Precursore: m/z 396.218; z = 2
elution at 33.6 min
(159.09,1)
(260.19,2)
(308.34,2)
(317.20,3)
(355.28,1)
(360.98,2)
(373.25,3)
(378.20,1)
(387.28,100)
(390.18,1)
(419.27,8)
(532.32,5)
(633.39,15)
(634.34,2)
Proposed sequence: SATLFSR(+10.01)
Confidence: almost certain
Formula: C28[13C]6H56N6[15N]4O11 | Share of listed intensity explained: 96% | From protein: ATP-citrate synthase (Acly, Q91V92) | Measured neutral mass: 790.421 Da | Stretches of unproven order: S1-A2, F5-R7
Ions assigned: 159.09: b_2, 260.19: b_3, 317.20: y_5++, 355.28: b_4-H2O, 373.25: b_4, 387.28: precursor-H2O++, 419.27: y_3, 532.32: y_4, 633.39: y_5, 634.34: y_5 M+1

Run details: The analysed material came from Mus musculus. Recorded for this sample: strain: MIN6; material: cell lysate; treatment: RNA pull-down; bait: Pax6os1 (heavy) mixed with Slc16a1 3' UTR control (light). Protein cleavage by trypsin. The instrument in this experiment was Orbitrap Fusion; ions were fragmented by CID. Fragment masses are of low resolution, good to about 0.5 m/z.